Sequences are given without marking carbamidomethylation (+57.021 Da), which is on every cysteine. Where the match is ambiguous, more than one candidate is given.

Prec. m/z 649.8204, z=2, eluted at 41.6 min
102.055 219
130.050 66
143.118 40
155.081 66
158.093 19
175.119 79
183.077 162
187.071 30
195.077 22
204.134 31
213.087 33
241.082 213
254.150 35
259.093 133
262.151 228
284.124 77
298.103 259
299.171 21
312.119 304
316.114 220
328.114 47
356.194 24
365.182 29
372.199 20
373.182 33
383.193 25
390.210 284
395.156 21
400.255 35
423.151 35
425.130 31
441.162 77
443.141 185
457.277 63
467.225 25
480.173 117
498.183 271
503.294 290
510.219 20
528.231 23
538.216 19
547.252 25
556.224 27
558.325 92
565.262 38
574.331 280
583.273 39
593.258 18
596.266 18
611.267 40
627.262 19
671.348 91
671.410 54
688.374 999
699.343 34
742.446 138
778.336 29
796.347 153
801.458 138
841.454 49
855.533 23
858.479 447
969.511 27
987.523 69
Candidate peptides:
1. (-17.03)-QAEEGINALQSR	99%
Modified residues: cyclisation to pyroglutamate on the N-terminus
Calculated mass: 1297.6262 Da
Error: +0.0 ppm
Protein match: Cell division protein FtsZ (ftsZ, P73456)
Neutral mass: 1297.626 Da
Residues the ladder does not order: Q1-A2
Fragment ions:
102.055  Imm-E
155.081  a2
158.093  y1-NH3
175.119  y1
183.077  b2
187.071  internal EG
241.082  internal EE-H2O
259.093  internal EE
262.151  y2
284.124  a3
298.103  internal EEG-H2O
299.171  internal INA
312.119  b3
316.114  internal EEG
356.194  internal GINA
372.199  y3-H2O
373.182  y3-NH3
390.210  y3
423.151  b4-H2O
441.162  b4
480.173  b5-H2O
498.183  b5
503.294  y4
574.331  y5
583.273  a6
593.258  b6-H2O
611.267  b6
671.348  y6-NH3
688.374  y6
778.336  b8-H2O
796.347  b8
801.458  y7
841.454  y8-NH3
858.479  y8
969.511  y9-H2O
987.523  y9

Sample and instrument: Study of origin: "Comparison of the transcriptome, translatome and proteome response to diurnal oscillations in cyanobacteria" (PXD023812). This sample is of Synechocystis sp. PCC 6803 substr. GT-I origin. The sample: strain: PCC 6803 substrain GT-I; material: cells; medium: BG-11; setting: turbidostat photobioreactor, artificial day-night light regime, 7% CO2. Digestion enzyme: trypsin. Setup: Q Exactive HF, HCD.